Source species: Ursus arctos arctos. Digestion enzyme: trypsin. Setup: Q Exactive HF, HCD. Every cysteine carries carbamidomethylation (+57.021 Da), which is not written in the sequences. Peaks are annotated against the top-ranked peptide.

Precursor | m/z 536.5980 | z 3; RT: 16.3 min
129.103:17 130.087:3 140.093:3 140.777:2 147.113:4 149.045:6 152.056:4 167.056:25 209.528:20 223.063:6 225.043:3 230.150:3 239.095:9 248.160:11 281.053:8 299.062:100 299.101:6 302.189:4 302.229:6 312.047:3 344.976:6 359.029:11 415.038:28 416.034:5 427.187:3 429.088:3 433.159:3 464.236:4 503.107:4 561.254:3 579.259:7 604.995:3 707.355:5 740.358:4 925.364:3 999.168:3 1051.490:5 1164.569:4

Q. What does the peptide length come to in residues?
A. It contains 14 residues.

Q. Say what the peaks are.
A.
y_1+ +K: 147.113
y_2+ +T: 248.160
y_4+ +SE: 464.236
y_5+ +D: 579.259
y_6+ +K: 707.355
y_9+ +NET: 1051.490
y_10+ +L: 1164.569
y_13++ +EDA: 740.358
y_1-H2O+: 129.103
y_1-NH3+: 130.087
y_5-H2O+: 561.254
b_4-NH3+: 427.187
a_2+: 230.150

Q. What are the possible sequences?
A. KEDALNETKDSETK
Chance of being right: 0.99

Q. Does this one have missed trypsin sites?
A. The chain stayed uncut after K1 and K9, which makes 2.

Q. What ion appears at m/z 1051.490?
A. The peak at m/z 1051.490 is y_9+: the last 9 residues (NETKDSETK), charge 1+.